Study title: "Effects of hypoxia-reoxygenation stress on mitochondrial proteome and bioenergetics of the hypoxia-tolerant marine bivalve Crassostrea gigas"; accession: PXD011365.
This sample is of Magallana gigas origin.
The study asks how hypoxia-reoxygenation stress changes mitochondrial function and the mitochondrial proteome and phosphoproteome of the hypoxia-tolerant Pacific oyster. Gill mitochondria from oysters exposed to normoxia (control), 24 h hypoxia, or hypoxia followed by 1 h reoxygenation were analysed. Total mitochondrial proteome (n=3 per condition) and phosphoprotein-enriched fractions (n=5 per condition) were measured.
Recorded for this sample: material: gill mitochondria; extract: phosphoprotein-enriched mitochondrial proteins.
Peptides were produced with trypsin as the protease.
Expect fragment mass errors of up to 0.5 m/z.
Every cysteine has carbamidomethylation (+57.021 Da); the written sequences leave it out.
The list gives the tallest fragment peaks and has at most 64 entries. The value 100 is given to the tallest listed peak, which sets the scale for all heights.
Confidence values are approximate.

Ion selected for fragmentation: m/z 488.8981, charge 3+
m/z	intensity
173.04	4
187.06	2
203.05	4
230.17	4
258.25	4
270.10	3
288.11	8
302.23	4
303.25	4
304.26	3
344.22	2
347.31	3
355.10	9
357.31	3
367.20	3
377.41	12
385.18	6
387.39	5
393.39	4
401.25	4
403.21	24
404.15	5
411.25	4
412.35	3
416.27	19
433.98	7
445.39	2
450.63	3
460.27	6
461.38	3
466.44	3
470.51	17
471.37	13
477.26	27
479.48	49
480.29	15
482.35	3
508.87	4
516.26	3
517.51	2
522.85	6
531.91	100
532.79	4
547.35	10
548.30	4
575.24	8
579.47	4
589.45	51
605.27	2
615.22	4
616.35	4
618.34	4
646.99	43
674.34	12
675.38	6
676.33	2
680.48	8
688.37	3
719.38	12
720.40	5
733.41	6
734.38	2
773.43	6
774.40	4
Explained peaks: y9(2+) or b10(2+) at 531.91, y10(2+) at 589.45, y11(2+) at 646.99, y3 or b4 at 403.21, b8-H2O(2+) at 416.27, y6(2+) at 377.41, y9(3+) at 355.10, b3 at 288.11, b2 at 173.04
Proposed sequence: DGDDPVIHNVNNR (99%)
PTMs: none; Molecular formula: C59H93N21O23; Calculated mass: 1463.6753 Da; Matched intensity: 44%; Bonds covered: 4 of 12; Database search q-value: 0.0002; Residues the ladder does not order: D1-G2, P5-I7, H8-R13